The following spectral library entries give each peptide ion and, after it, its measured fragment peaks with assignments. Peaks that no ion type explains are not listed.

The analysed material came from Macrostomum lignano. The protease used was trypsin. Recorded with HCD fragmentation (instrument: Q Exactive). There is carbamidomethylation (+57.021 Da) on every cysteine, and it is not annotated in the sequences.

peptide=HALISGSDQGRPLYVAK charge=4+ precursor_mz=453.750
101.071 4% Q immonium, 110.072 38% H immonium, 117.066 6% int(SG-CO), 127.050 3% int(SG-H2O), 129.103 54% y1-H2O
130.087 40% y1-NH3, 136.076 32% Y immonium, 145.061 10% int(SG), 147.113 58% y1, 181.108 15% a2
200.139 12% y2-H2O, 201.123 10% y2-NH3, 209.104 100% b2, 218.150 46% y2, 252.650 5% b5-H2O++
304.177 82% b3-H2O, 317.218 12% y3, 322.187 96% b3, 407.277 6% a4, 435.272 37% b4
504.294 14% b5-H2O, 507.792 5% y9-NH3++, 516.306 27% y9++, 573.817 11% y10++, 579.323 5% b6
617.330 14% y11++, 645.844 11% y12++, 689.361 6% y13++
P(correct): 0.99

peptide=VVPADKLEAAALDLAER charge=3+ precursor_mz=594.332
102.055 8% E immonium, 171.149 100% a2, 175.119 28% y1, 199.144 26% b2, 284.124 16% int(PAD)
314.171 10% int(LEA), 375.198 18% y3, 412.219 16% int(PADK), 488.282 35% y4, 525.303 11% int(PADKL)
603.309 51% y5, 654.343 7% int(PADKLE), 716.392 26% y6, 787.429 22% y7, 791.925 11% y15++
858.467 16% y8, 929.505 20% y9, 1058.545 27% y10, 1171.630 16% y11
P(correct): 0.99

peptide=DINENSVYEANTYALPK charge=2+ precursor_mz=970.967
102.056 5% E immonium, 129.103 14% y1-H2O, 130.087 5% y1-NH3, 136.076 11% Y immonium, 147.113 17% y1
201.124 76% a2, 202.082 6% int(NS), 216.098 19% int(NT), 226.083 21% int(NE-H2O), 226.155 17% y2-H2O
228.135 6% int(IN), 229.119 36% b2, 244.093 57% int(NE), 244.166 100% y2, 293.114 5% int(YE)
340.126 7% int(NEN-H2O), 343.162 33% b3, 357.250 24% y3, 358.136 20% int(NEN), 428.287 16% y4
444.210 5% a4, 445.168 8% int(NENS), 450.199 9% int(ANTY), 454.195 5% b4-H2O, 472.204 16% b4
569.219 5% b5-NH3, 591.352 11% y5, 655.271 8% b6-H2O, 673.281 9% b6, 692.397 7% y6
806.442 9% y7, 877.479 19% y8, 1006.522 20% y9, 1169.585 45% y10, 1268.655 9% y11
1355.687 9% y12, 1469.732 6% y13
P(correct): 0.99

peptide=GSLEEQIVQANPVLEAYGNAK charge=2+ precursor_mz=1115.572
101.071 11% Q immonium, 129.102 11% y1-H2O, 136.076 9% Y immonium, 147.113 10% y1, 197.129 12% int(PV)
201.124 9% y2-NH3, 218.150 14% y2, 228.135 8% int(VQ), 240.098 13% int(EQ-H2O), 240.134 45% b3-H2O
241.082 16% int(EE-H2O), 242.150 12% int(QI), 243.134 35% int(LE), 258.109 30% int(EQ), 258.145 14% b3
259.093 22% int(EE), 311.170 8% int(NPV), 332.193 12% y3, 341.218 10% int(QIV), 353.182 17% int(EQI-H2O)
359.193 10% a4, 369.141 26% int(EEQ-H2O), 369.177 27% b4-H2O, 371.193 16% int(EQI), 372.174 19% int(LEE)
387.152 28% int(EEQ), 387.188 33% b4, 389.215 59% y4, 439.256 11% int(PVLE), 498.220 23% b5-H2O
500.235 19% int(LEEQ), 516.230 22% b5, 552.278 62% y5, 623.315 70% y6, 626.278 22% b6-H2O
627.268 9% b6-NH3, 644.290 34% b6, 729.381 9% a7, 739.364 20% b7-H2O, 740.354 9% b7-NH3
752.357 46% y7, 757.374 32% b7, 838.431 10% b8-H2O, 856.443 16% b8, 865.443 42% y8
1061.564 100% y10, 1175.606 53% y11, 1246.644 51% y12, 1357.679 27% y13-NH3, 1374.702 42% y13
1473.772 59% y14, 1586.856 17% y15
P(correct): 0.99

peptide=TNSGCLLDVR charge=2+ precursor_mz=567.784
133.043 22% C(cam) immonium, 158.092 9% y1-NH3, 175.119 60% y1, 188.103 7% a2, 199.072 9% b2-NH3
216.098 32% b2, 274.188 100% y2, 343.124 7% b4-NH3, 360.151 7% b4, 389.216 16% y3
502.300 10% y4, 615.383 10% y5, 832.433 25% y7, 919.468 41% y8
P(correct): 0.99

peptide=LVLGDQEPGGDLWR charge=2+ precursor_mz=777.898
158.093 7% y1-NH3, 175.119 9% y1, 185.165 55% a2, 213.160 41% b2, 286.141 9% int(LGD)
301.115 8% int(GDQ), 383.266 6% b4, 414.200 6% int(LGDQ), 474.284 17% y3, 800.407 100% y7
929.446 16% y8, 1040.482 7% y9-NH3, 1057.509 8% y9, 1172.536 9% y10, 1229.555 25% y11
1342.638 13% y12
P(correct): 0.99